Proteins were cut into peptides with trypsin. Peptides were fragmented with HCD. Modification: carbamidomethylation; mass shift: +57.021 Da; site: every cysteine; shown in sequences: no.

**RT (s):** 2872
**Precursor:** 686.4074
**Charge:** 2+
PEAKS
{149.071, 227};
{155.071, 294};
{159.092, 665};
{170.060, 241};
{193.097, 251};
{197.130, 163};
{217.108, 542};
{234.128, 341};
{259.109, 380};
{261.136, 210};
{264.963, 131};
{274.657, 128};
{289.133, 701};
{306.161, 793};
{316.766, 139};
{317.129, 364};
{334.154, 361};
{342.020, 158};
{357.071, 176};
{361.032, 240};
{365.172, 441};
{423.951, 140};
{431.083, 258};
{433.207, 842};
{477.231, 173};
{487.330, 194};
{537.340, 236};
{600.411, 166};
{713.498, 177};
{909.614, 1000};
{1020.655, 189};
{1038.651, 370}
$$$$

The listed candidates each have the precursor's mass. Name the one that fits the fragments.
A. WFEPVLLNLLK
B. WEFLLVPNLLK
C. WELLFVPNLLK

It is A, WFEPVLLNLLK. Matching b and y ions: 6 for A, 2 for B and 1 for C.

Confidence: 99%
Peaks accounted for: 159.092 is imm W, 306.161 is a2, 334.154 is b2, 487.330 is y4, 537.340 is PVLLN internal, 600.411 is y5, 713.498 is y6, 909.614 is y8, 1020.655 is y9-H2O, 1038.651 is y9